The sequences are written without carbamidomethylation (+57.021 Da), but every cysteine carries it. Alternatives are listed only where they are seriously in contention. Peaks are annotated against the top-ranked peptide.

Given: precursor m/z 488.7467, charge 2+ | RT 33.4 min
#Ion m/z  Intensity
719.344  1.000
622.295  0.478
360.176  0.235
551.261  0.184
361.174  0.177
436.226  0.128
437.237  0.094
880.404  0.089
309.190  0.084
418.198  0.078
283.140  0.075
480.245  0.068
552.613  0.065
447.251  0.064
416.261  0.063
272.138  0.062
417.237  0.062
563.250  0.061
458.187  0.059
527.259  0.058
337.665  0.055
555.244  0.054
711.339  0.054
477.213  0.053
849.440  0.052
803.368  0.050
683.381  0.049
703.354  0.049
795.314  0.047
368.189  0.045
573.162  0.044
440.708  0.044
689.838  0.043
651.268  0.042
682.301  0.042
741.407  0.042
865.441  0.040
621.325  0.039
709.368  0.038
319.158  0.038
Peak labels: {"y3-NH3": 272.138, "y7(2+)": 360.176, "y4": 436.226, "y5": 551.261, "y6": 622.295, "y7": 719.344}
Leading candidate: GSIPADFGGR, probability 0.90
PTMs: none | Elemental formula: C42H65N13O14 | Theoretical neutral mass: 975.4774 Da | Matched intensity: 51% | Bonds covered: 4 of 9 | From protein: TonB-dependent Receptor Plug Domain (SAMN05444388_101504, A0A1M5GPF1) | Protein positions: 352-361 | Residues whose order the peaks leave open: G1-I3, F7-R10

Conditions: The biological material was derived from Flavobacterium johnsoniae. Sample conditions: medium: CYE medium. Protease used: trypsin. Acquisition instrument: timsTOF Pro.